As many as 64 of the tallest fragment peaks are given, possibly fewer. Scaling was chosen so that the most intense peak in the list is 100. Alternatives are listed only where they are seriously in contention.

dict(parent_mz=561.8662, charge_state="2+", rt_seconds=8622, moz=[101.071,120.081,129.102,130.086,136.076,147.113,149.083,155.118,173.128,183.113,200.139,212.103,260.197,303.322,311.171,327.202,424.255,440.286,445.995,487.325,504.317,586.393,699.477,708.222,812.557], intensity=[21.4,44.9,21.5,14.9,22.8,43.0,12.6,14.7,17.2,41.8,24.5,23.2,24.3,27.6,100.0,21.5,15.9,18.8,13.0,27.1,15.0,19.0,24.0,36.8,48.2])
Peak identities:
ion	m/z
y1 +K	147.113
y2 +I	260.197
y4 +NI	487.325
y5 +V	586.393
y6 +L	699.477
y7 +I	812.557
b2 +[Delta:H(2)C(2)]-VG	183.113
b3 +Q	311.171
b4 +I	424.255
y1-H2O	129.102
y1-NH3	130.086
a2	155.118
internal-LVN	327.202
internal-ILVN	440.286
imm(Q)	101.071
Best candidate: [Delta:H(2)C(2)]-VGQILVNIIK
Probability correct: 90%
PTMs: an acetaldehyde adduct on the N-terminus; Calculated mass: 1121.7172 Da; Intensity explained: 66%; From protein: 4-hydroxy-tetrahydrodipicolinate reductase (dapB, B9L6C6); Location: 12-21

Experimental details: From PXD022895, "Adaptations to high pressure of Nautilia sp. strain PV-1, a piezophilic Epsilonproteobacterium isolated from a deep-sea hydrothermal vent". Taxon: Nautilia sp. PV-1. The sample: strain: PV-1; material: cells; genome: NZ_CP026530. Cleavage enzyme: trypsin. The mass spectrometer used for acquisition was Q Exactive HF.